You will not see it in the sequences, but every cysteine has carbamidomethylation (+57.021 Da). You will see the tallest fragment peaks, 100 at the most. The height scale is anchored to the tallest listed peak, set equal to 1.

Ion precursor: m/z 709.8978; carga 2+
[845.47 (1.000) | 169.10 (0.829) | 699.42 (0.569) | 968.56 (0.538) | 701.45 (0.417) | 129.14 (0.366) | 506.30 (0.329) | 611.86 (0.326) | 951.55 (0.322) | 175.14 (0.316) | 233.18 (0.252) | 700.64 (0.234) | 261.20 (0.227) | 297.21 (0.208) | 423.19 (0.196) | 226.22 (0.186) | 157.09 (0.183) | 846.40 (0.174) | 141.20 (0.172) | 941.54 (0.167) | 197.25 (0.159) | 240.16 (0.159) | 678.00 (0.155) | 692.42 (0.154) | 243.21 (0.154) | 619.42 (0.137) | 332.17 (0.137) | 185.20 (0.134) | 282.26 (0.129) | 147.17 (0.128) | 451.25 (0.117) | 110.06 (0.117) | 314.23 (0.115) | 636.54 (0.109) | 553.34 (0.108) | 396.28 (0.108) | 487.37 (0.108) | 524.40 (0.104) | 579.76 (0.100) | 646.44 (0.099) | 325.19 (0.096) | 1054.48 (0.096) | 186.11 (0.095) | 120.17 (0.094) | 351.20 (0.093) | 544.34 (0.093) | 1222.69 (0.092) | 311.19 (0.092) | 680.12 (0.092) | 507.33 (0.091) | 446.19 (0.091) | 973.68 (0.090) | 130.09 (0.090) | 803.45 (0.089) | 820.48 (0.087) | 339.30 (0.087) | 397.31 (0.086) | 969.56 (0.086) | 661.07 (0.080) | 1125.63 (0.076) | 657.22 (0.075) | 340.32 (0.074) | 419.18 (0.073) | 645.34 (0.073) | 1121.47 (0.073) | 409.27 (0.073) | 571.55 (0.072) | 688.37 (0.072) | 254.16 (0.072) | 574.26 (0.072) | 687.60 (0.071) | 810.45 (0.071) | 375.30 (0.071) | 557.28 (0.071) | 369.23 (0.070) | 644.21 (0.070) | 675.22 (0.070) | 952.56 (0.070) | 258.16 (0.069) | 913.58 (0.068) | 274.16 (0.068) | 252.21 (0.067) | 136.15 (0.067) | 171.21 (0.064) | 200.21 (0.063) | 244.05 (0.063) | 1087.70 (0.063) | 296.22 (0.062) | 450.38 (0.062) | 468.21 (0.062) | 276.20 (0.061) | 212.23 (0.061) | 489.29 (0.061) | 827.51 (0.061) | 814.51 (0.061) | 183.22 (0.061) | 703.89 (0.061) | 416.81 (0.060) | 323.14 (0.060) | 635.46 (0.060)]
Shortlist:
- FLANKPELPPHR, 99%
PTMs: none
Precursor mass error: -1.4 ppm
Share of listed intensity explained: 32%
Backbone bonds with an ion: 9 of 11
Residues the ladder does not order: P6-E7, P10-H11
Peak identities: y7+ at 845.47, y4+ at 506.30, y1+ at 175.14, a2+ at 233.18, b2+ at 261.20, y7++ at 423.19, y1-H2O+ at 157.09, y7+ M+1 at 846.40, b2-H2O+ at 243.21, y5+ at 619.42, b3+ at 332.17, Imm-H at 110.06, b3-H2O+ at 314.23, y11++ at 636.54, y8++ at 487.37, y10++ at 579.76, y9++ at 544.34, y4+ M+1 at 507.33, b4+ at 446.19, y8+ at 973.68, y3+ at 409.27, b5+ at 574.26, b5-NH3+ at 557.28, b8+ at 913.58, y9+ at 1087.70, y4-NH3+ at 489.29, y7-H2O+ at 827.51

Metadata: The protease used was trypsin. Recorded on Orbitrap Fusion Lumos. Fragment tolerance: 0.5 m/z.